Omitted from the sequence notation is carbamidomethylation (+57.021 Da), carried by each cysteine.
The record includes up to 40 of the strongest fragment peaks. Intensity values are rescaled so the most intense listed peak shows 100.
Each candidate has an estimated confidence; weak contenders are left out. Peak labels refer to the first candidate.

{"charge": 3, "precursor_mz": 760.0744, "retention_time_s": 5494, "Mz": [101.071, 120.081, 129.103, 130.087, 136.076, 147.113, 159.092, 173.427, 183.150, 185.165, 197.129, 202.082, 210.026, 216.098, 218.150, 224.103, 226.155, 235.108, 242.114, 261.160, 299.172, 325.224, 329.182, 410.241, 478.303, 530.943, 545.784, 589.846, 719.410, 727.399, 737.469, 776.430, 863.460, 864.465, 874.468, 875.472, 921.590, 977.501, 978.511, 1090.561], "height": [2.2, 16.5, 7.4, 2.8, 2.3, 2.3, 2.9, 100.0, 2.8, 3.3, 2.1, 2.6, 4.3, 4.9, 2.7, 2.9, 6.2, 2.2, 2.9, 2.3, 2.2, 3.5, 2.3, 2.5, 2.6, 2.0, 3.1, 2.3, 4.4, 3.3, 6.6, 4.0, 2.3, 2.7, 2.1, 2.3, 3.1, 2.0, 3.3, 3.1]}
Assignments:
147.113: y1
218.150: y2
478.303: y4
719.410: y7
776.430: y8
863.460: y9
977.501: y10
226.155: b2
325.224: b3
727.399: b7
874.468: b8
129.103: y1-H2O
130.087: y1-NH3
224.103: int(SGP-H2O)
242.114: int(SGP)
329.182: int(SQI)
101.071: imm. Q
120.081: imm. F
Proposed peptide: PKVSSDLFSQIVNSGPGSFLAK
Confidence in the match: confident
Runners-up: none close
Mods: none
Formula: C103H164N26O32
Theoretical neutral mass: 2277.2005 Da
Precursor neutral mass: 2277.201 Da
Order not fixed by the main ion series: P1-K2, S4-L7, S9-V12, P16-S18, F19-L20

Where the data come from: The sample was sourced from Mycobacterium avium 104. Sample conditions: strain: 104 (cyan fluorescent protein plasmid); material: cells (cell pellet lysate); medium: 7H9 with albumin dextrose catalase, glycerol, Tween80, kanamycin; time: mid-log phase. Digest: trypsin. Instrument: Orbitrap Fusion.